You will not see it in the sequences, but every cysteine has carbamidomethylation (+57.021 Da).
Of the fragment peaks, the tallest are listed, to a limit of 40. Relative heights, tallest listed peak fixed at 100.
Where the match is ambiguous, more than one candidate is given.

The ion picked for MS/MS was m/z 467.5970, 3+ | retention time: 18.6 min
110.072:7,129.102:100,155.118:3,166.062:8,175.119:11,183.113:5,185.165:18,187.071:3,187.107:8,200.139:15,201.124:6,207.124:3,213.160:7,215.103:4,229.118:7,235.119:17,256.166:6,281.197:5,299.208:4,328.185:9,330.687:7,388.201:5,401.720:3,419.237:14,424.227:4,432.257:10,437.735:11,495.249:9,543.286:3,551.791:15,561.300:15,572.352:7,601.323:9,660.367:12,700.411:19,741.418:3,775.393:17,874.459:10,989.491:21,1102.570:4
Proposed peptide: AKVLDVDVEKER
P(correct): 99%
Calculated mass: 1399.7671 Da; Precursor mass error: +1.5 ppm; Matched intensity: 56%; Backbone bonds with an ion: 9 of 11; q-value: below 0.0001
Peak assignments:
- y(1), 175.119
- b(2)-NH3, 183.113
- internal VL-CO, 185.165
- internal DV-CO, 187.107
- b(2), 200.139
- internal LD-CO, 201.124
- internal VL, 213.160
- internal DV, 215.103
- internal LD, 229.118
- b(3)-H2O, 281.197
- b(3), 299.208
- internal VLD, 328.185
- y(5)²⁺, 330.687
- y(6)²⁺, 388.201
- y(3), 432.257
- y(7)²⁺, 437.735
- y(8)²⁺, 495.249
- y(4)-H2O, 543.286
- y(9)²⁺, 551.791
- y(4), 561.300
- y(10)²⁺, 601.323
- y(5), 660.367
- b(7), 741.418
- y(6), 775.393
- y(7), 874.459
- y(8), 989.491
- y(9), 1102.570

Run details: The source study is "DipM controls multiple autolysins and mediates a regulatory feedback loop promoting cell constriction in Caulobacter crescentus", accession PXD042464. This sample is of Caulobacter vibrioides origin. Recorded for this sample: strain: NA1000 derivative; material: cells; extract: anti-FLAG co-immunoprecipitation after formaldehyde crosslinking. Peptides were generated by digestion with trypsin. Instrument: Q Exactive Plus, HCD.